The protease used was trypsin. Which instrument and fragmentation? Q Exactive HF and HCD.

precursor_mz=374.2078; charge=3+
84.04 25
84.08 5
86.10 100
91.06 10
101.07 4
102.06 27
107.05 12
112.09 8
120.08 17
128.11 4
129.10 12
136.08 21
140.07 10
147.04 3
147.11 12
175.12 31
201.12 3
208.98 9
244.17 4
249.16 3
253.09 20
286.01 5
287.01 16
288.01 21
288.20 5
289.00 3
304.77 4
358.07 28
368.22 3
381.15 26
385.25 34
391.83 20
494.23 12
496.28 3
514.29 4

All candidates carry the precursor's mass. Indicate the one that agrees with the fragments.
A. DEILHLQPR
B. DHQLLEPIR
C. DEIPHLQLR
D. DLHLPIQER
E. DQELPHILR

DHQLLEPIR (B). Number of matched b and y ions: 1 for A, 7 for B, 2 for C, 1 for D and 2 for E.

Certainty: 99%
What each peak is: 175.12 -> y1; 288.20 -> y2; 385.25 -> y3; 514.29 -> y4; 253.09 -> b2; 381.15 -> b3; 494.23 -> b4; 368.22 -> y3-NH3; 496.28 -> y4-H2O; 84.04 -> imm(E-H2O); 86.10 -> imm(L/I); 101.07 -> imm(Q); 102.06 -> imm(E); 112.09 -> imm(R-NH3)